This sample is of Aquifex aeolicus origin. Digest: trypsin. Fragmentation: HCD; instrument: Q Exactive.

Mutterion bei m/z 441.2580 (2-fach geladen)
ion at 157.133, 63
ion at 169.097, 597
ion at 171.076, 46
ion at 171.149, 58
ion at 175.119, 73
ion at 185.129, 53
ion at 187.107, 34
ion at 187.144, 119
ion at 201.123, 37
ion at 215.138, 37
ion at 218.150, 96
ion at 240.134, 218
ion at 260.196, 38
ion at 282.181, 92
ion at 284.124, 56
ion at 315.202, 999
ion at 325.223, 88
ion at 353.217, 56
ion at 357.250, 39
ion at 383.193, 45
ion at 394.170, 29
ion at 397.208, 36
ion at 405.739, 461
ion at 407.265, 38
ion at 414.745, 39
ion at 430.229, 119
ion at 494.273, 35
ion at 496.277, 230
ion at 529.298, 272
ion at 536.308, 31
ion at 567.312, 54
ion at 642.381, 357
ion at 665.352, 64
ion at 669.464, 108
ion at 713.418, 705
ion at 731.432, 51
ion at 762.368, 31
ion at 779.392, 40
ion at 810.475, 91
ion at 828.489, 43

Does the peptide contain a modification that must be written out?
None to report.

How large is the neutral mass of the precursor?
880.501 Da. Working: subtract the proton mass 1.00728 from the m/z, then multiply by 2.

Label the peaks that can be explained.
ion	m/z
y2 +AK	218.150
y3 +P	315.202
y4 +D	430.229
y5 +V	529.298
y6 +I	642.381
y7 +A	713.418
y8 +P	810.475
y8++	405.739
b2 +AP	169.097
b3 +A	240.134
b4 +I	353.217
b6 +VD	567.312
y2-NH3	201.123
a4	325.223
internal-AI-CO	157.133
internal-AI	185.129
internal-PAI	282.181
internal-DPA	284.124
internal-VDPA	383.193
internal-PAIVD	496.277

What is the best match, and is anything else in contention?
APAIVDPAK, probability 99%

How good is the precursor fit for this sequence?
Compared with the calculated m/z (441.2582), the error amounts to -0.4 ppm.

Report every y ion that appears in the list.
y2, y3, y4, y5, y6, y7 and y8.